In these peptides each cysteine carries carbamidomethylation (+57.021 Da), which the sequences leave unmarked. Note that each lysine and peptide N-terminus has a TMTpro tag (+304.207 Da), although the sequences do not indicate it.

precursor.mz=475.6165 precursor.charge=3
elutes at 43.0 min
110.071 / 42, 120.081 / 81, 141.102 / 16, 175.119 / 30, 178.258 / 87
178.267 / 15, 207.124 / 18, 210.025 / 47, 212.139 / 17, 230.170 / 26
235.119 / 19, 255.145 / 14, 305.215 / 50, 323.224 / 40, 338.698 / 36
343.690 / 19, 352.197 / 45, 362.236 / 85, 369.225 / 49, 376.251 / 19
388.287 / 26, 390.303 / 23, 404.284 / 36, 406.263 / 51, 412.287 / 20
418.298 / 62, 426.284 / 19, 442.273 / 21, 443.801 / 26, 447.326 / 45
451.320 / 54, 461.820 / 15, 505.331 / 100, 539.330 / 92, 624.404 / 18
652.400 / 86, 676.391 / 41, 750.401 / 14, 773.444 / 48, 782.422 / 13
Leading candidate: TVFPHGLPPR - confident, 99%
Modified residues: only the fixed ones; Formula: C61[13C]7H106N16[15N]2O15; Monoisotopic mass: 1423.8261 Da; Error: +1.1 ppm; Share of listed intensity explained: 52%; From protein: Small ribosomal subunit protein mS29 (Dap3, Q9ER88); Organism: Mus musculus; Stretches of unproven order: G6-L7
Interpreted peaks:
110.071 / 42 (imm. H), 120.081 / 81 (imm. F), 141.102 / 16 (unassigned), 175.119 / 30 (y1), 178.258 / 87 (unassigned)
178.267 / 15 (unassigned), 207.124 / 18 (internal PH-CO), 210.025 / 47 (unassigned), 212.139 / 17 (unassigned), 230.170 / 26 (unassigned)
235.119 / 19 (internal PH), 255.145 / 14 (y2-NH3), 305.215 / 50 (whole tag), 323.224 / 40 (unassigned), 338.698 / 36 (y6++)
343.690 / 19 (unassigned), 352.197 / 45 (y3-NH3), 362.236 / 85 (unassigned), 369.225 / 49 (y3), 376.251 / 19 (unassigned)
388.287 / 26 (unassigned), 390.303 / 23 (unassigned), 404.284 / 36 (unassigned), 406.263 / 51 (b1), 412.287 / 20 (unassigned)
418.298 / 62 (unassigned), 426.284 / 19 (unassigned), 442.273 / 21 (unassigned), 443.801 / 26 (unassigned), 447.326 / 45 (unassigned)
451.320 / 54 (unassigned), 461.820 / 15 (unassigned), 505.331 / 100 (b2), 539.330 / 92 (y5), 624.404 / 18 (a3)
652.400 / 86 (b3), 676.391 / 41 (y6), 750.401 / 14 (unassigned), 773.444 / 48 (y7), 782.422 / 13 (unassigned)

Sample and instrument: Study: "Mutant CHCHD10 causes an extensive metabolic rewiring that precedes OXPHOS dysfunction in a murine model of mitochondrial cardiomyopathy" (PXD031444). Derived from Mus musculus. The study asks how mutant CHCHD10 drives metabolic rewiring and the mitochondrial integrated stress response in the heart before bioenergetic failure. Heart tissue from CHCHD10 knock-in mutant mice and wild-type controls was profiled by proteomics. Conditions of this sample: material: heart. Digestion was done with trypsin. Acquired on Orbitrap Fusion Lumos with HCD.